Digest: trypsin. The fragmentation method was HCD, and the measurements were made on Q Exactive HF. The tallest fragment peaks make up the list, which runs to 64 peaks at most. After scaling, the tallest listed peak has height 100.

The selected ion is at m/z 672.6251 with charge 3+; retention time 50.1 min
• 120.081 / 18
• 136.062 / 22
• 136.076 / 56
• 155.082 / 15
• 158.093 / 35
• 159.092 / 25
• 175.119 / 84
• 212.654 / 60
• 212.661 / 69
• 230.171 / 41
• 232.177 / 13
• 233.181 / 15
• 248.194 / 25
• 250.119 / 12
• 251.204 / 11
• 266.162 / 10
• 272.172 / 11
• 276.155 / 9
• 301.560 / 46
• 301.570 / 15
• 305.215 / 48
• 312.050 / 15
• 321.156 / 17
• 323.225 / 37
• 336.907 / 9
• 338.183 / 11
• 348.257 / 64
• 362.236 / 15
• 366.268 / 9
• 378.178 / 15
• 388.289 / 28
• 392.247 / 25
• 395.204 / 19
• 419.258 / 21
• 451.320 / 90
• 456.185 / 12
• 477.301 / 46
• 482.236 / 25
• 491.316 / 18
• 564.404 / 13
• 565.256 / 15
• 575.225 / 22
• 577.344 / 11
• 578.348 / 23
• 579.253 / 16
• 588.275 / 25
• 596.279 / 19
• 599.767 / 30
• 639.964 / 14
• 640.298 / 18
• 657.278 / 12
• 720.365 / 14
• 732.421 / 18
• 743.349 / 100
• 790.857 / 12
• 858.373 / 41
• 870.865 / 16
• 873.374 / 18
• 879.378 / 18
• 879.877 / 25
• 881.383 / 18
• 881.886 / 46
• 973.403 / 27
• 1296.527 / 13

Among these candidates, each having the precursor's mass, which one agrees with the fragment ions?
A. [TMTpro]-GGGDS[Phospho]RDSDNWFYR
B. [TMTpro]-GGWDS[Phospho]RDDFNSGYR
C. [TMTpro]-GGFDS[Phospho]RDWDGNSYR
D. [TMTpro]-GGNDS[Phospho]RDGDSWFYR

Option B: [TMTpro]-GGWDS[Phospho]RDDFNSGYR.

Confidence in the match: 0.99
Fragment matches: 175.119 y1; 338.183 y2; 395.204 y3; 482.236 y4; 596.279 y5; 743.349 y6; 858.373 y7; 973.403 y8; 565.256 y9^2+; 362.236 b1; 419.258 b2; 720.365 b4; 158.093 y1-NH3; 321.156 y2-NH3; 378.178 y3-NH3; 579.253 y5-NH3; 599.767 y10-H3PO4^2+; 657.278 y11-H3PO4^2+; 588.275 b8-H3PO4^2+; 790.857 b12-H3PO4^2+; 577.344 a3; 639.964 precursor-H3PO4^3+; 120.081 immonium F; 136.076 immonium Y; 159.092 immonium W; 305.215 tag ion; 640.298 precursor-H3PO4^3+ M+1